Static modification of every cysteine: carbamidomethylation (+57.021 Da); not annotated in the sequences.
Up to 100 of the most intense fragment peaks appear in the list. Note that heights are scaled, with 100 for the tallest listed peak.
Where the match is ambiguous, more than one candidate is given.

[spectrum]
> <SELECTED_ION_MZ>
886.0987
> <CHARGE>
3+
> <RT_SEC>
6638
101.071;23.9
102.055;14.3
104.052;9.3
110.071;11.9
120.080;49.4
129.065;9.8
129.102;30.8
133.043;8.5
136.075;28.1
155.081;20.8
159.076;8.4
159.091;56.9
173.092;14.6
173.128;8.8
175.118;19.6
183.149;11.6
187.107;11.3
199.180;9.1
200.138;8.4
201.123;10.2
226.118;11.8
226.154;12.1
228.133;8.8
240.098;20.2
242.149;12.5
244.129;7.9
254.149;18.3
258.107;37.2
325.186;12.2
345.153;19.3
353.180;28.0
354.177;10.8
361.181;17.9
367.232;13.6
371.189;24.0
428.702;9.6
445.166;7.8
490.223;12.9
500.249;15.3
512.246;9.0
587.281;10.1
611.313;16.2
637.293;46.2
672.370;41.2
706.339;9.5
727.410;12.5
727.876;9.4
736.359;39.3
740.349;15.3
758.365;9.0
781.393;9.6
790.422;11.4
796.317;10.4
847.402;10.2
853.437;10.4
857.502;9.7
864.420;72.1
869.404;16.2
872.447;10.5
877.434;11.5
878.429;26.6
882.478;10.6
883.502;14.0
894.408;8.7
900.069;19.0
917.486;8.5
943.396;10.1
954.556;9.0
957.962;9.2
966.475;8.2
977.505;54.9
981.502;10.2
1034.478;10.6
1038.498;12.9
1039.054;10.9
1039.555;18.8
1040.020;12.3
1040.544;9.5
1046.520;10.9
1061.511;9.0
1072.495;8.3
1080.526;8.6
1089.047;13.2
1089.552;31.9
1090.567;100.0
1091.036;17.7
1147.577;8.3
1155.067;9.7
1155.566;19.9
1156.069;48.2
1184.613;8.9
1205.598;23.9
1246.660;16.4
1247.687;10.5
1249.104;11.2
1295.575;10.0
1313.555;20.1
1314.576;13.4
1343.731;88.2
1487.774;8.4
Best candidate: EQIFSTYSDNQPGVLIQVFEGER, probability 99%
Chemical formula: C118H178N30O40 | Calculated monoisotopic mass: 2655.2817 Da | Precursor mass error: -2.8 ppm | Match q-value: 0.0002 | Neutral mass: 2655.274 Da | Order not shown by the fragments: E1-Q2, F4-T6, S8-Q11, G13-L15, G21-E22
Fragment assignments: 1343.73 y12, 864.42 y7, 977.51 y8, 120.08 immonium F, 637.29 y5, 672.37 y12^2, 736.36 y6, 258.11 b2, 136.08 immonium Y, 353.18 b3-18, 371.19 b3, 101.07 immonium Q, 240.10 b2-18, 1313.56 b11, 175.12 y1, 254.15 PGV internal, 361.18 y3, 1246.66 y11, 869.40 b7, 500.25 b4-18, 102.06 a1, 367.23 PGVL internal, 490.22 y4, 847.40 y7-17, 587.28 b5-18, 706.34 b6, 727.88 y13-17^2, 1061.51 y19-17^2, 445.17 SDNQ internal

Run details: Conditions of this sample: material: tempeh; extract: SDS lysate, S-Trap tryptic peptides. Digestion protease: trypsin. Instrument used: Orbitrap Exploris 480. Fragmentation used: HCD.